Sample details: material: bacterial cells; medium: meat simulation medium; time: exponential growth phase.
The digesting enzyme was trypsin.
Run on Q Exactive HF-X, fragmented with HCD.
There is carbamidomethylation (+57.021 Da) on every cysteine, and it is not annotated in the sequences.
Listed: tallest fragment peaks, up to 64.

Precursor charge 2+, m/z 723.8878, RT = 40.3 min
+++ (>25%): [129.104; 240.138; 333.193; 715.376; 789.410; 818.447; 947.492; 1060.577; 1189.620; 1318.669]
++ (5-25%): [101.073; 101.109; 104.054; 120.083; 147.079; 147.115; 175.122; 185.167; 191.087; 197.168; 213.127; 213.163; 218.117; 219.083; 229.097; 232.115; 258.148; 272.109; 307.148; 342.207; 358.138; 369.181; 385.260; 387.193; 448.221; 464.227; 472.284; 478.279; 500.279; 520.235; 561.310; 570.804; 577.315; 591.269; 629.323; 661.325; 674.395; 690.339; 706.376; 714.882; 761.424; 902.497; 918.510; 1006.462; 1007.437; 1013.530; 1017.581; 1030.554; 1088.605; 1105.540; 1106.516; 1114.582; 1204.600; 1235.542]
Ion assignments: y1 +R (175.122); y3 +AS (333.193); y4 +D (448.221); y5 +L (561.310); y6 +L (674.395); y7 +S (761.424); y8 +G (818.447); y9 +E (947.492); y10 +L (1060.577); y11 +E (1189.620); y12 +E (1318.669); b2 +KE (258.148); b3 +E (387.193); b4 +L (500.279); b5 +E (629.323); b10 (1114.582); b2-H2O (240.138); b3-H2O (369.181); a1 (101.109); a4 (472.284); p-H2O²⁺ (714.882); p-NH3²⁺ (715.376); internal-LLD (342.207)
Rank 1: KEELEGSLLDASR
Estimated confidence: almost certain, 99%
Molecular formula: C60H103N17O24 | Calculated monoisotopic mass: 1445.7362 Da | Explained intensity: 49% | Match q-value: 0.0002 | Observed mass: 1445.761 Da | Stretches of unproven order: A11-S12
Another precursor seems to contribute: MSAQQIVVADEEK (2+), giving y1 (147.115); b2 (219.083); y4 (520.235); y5 (591.269); y6 (690.339); y7 (789.410); y8 (902.497); y9 (1030.554)